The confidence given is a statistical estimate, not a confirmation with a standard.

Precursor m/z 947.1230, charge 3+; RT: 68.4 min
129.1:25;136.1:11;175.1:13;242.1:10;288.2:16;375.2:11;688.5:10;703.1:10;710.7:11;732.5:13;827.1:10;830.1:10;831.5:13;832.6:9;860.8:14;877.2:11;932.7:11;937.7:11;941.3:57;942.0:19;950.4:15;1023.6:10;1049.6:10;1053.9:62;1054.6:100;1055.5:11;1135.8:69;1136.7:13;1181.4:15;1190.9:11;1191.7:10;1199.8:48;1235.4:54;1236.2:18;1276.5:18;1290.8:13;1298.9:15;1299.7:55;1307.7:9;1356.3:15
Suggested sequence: MRFGIDMNTDHTLEEVGKQFDVTR (fairly high)
Elemental formula: C121H191N35O40S2; Intensity explained: 25%; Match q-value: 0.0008; Observed mass: 2838.347 Da; Order not shown by the fragments: M1-R2, F3-N8, T9-D10, H11-L13, G17-D21, V22-T23
What each peak is: y1+ at 175.1, b2+ at 288.2, y3+ at 375.2, b6-NH3+ at 703.1, y12++ or b12++ at 710.7, y14++ at 830.1, b14++ at 831.5, y16++ at 937.7, precursor-H2O+++ at 941.3, y8+ at 950.4, y9+ at 1049.6, b10+ at 1181.4, y22++ at 1276.5, y11+ at 1307.7

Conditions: Protease: trypsin. Setup: Orbitrap Fusion, HCD. The fragment scans are low resolution (about ±0.5 m/z).